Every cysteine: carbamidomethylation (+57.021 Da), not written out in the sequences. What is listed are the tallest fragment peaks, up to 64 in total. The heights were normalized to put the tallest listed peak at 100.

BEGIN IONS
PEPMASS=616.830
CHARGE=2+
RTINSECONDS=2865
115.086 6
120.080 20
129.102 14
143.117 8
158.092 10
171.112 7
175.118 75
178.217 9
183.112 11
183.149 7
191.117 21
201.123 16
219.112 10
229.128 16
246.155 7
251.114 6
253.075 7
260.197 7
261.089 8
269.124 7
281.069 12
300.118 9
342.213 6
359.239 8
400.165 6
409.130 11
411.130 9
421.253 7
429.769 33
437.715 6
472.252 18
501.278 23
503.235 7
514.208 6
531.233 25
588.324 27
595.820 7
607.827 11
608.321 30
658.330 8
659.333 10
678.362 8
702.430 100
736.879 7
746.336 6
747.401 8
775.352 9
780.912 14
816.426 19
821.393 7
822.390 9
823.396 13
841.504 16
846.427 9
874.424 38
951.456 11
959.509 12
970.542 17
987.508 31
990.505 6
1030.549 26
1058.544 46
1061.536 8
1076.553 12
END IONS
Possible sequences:
1. GGMERPFVLAR - 99%
Modifications: none
Elemental formula: C54H89N17O14S
Theoretical neutral mass: 1231.6496 Da
Intensity explained: 61%
Source protein: Neutral alpha-glucosidase AB (GANAB, Q14697)
Taxon: Homo sapiens
Observed mass: 1231.645 Da
Order not shown by the fragments: G2-E4, P6-F7
Peak identities:
imm(F)	120.080
y1-NH3	158.092
y1	175.118
y2-NH3	229.128
y2	246.155
internal ME	261.089
y3-NH3	342.213
y3	359.239
y7-NH3^2+	421.253
y7^2+	429.769
b8^2+	437.715
a5	503.235
b5-NH3	514.208
b5	531.233
y10^2+	588.324
prec-H2O^2+	607.827
prec-NH3^2+	608.321
y6	702.430
b7	775.352
y7-NH3	841.504
a8	846.427
b8	874.424
a9	959.509
y8-NH3	970.542
b9	987.508
a10	1030.549
b10	1058.544

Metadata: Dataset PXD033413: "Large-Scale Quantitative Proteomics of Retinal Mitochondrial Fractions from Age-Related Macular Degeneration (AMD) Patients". Sample from Homo sapiens. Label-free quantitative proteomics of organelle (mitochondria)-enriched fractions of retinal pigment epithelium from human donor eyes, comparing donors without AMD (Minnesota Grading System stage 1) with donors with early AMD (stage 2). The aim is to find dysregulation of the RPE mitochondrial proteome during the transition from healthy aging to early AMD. Conditions of this sample: material: retinal pigment epithelium, organelle-enriched fraction; clinical group: early AMD (Minnesota Grading System stage 2). The peptides come from proteins digested with trypsin. The instrument in this experiment was Orbitrap Fusion Lumos.